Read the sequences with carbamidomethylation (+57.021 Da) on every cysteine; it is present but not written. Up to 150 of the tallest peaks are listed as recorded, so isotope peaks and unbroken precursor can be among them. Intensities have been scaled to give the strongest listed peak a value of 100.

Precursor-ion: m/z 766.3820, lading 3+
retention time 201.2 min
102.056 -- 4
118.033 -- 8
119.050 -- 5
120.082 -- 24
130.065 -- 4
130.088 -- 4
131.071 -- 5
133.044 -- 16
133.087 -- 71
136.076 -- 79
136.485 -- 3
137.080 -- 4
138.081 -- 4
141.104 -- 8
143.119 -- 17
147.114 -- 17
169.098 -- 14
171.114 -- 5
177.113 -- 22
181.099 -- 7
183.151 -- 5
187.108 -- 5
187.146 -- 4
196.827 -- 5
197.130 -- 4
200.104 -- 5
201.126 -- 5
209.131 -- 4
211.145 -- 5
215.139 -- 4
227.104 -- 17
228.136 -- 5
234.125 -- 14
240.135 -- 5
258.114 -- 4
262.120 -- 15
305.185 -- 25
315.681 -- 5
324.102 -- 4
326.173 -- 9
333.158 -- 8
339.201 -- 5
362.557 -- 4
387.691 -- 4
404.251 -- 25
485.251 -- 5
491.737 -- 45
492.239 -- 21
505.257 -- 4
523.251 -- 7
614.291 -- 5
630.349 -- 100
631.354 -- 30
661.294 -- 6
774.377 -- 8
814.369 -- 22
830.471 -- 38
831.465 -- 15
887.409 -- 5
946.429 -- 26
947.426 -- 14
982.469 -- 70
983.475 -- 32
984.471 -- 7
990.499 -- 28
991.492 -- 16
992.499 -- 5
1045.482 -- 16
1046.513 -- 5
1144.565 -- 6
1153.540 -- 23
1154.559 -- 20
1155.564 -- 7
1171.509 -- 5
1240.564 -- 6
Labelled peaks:
102.056,imm. E
120.082,imm. F
130.088,y1-NH3
133.044,imm. C(cam)
136.076,imm. Y
137.080,imm. Y isotope
143.119,internal LG-CO
147.114,y1
171.114,internal LG
183.151,internal LP-CO
200.104,internal AQ
201.126,internal SL
211.145,internal LP
227.104,internal PE
234.125,a2
262.120,b2
305.185,y3
315.681,y6 2+
324.102,internal YC
326.173,internal PEV
333.158,b3
404.251,y4
630.349,y6
631.354,y6 isotope
661.294,b6
774.377,b7
814.369,b8-NH3
830.471,y8
946.429,b9
947.426,b9 isotope
990.499,y9
1045.482,b10
1144.565,b11
1153.540,y10
Peptide: NFAQEALGDVVYCSLPEVGTK, 0.99
Precursor mass error: +8.5 ppm | From protein: Glycine cleavage system H protein, mitochondrial (GCSH, P23434) | Protein positions: 73-93 | Protein's organism: Homo sapiens | Measured neutral mass: 2296.124 Da | Order not fixed by the main ion series: N1-F2, Q4-A6, G8-D9, S14-L15, P16-E17, G19-T20

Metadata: Taxonomy: Homo sapiens. Recorded for this sample: method: Q Exactive, LC-MS/MS. Tandem mass spectra were obtained by HCD.